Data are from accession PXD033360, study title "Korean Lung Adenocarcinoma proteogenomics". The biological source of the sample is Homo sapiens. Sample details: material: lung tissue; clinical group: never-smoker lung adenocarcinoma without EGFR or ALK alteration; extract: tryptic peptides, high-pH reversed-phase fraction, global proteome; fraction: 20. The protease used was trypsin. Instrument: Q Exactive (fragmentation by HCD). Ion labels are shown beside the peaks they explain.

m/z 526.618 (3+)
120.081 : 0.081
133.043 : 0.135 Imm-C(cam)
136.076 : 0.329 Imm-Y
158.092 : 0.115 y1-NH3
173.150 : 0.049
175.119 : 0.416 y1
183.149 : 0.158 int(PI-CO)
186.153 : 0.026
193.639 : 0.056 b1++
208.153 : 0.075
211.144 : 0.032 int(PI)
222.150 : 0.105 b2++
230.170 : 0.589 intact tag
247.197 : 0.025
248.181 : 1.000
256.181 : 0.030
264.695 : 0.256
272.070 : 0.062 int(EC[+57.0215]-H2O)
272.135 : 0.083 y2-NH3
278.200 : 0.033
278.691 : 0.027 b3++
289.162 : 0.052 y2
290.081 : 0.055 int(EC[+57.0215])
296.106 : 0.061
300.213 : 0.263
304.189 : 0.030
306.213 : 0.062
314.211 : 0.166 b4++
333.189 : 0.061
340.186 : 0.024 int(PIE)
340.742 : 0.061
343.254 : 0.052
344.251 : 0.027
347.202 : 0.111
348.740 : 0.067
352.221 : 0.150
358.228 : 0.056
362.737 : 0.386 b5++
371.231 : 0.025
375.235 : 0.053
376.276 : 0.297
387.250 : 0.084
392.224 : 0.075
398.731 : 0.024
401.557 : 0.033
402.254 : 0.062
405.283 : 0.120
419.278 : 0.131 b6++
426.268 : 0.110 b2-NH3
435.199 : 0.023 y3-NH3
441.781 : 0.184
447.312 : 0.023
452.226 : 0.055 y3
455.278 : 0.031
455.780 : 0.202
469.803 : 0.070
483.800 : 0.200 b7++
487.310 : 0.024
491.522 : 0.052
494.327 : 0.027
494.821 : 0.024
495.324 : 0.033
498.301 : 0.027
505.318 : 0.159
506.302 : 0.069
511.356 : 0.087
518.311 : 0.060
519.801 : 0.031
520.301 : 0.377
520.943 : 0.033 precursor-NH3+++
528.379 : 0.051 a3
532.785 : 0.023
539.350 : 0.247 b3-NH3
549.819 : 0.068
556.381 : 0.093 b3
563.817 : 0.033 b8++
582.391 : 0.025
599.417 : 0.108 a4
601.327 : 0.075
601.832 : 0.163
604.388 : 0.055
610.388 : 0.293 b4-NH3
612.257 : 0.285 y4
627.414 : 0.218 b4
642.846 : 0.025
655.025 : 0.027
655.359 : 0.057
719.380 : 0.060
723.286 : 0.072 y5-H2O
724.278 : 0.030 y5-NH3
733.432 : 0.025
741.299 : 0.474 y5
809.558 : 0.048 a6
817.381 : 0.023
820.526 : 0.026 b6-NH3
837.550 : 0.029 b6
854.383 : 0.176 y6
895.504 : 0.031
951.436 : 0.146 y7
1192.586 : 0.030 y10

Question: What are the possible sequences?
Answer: [+229.1629]-RGLAPIEC[+57.0215]YNR
Posterior probability: 0.99